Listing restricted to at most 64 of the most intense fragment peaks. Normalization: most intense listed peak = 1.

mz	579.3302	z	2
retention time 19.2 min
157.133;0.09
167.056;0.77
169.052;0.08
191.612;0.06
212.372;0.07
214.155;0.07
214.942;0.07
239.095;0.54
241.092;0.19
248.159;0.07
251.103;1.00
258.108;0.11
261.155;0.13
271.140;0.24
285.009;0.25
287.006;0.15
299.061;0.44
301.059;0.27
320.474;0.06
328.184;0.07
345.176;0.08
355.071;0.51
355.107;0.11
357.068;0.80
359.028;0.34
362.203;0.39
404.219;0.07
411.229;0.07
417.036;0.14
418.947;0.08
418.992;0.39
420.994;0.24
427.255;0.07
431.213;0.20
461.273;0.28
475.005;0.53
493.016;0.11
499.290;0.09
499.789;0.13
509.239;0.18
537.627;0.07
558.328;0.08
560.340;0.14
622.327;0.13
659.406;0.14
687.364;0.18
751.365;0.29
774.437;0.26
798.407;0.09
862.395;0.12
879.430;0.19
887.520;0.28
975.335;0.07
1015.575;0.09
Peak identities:
261.155  y2+
271.140  b3+
345.176  y3-NH3+
362.203  y3+
461.273  y4+
499.290  y9-H2O++
560.340  y5+
659.406  y6+
774.437  y7+
887.520  y8+
1015.575  y9+
Peptide call: AAQLDVVVTNK (almost certain)
Calculated mass: 1156.6452 Da
Share of listed intensity explained: 18%
Observed mass: 1156.646 Da
Order not shown by the fragments: N10-K11

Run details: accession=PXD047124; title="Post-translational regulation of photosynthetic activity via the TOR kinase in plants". Source species: Nicotiana benthamiana. Experimental condition: material: leaf; treatment: biotin labelling; extract: streptavidin enrichment of biotinylated proteins. Proteins were cut into peptides with trypsin. Tandem mass spectra were obtained on Q Exactive by means of HCD fragmentation.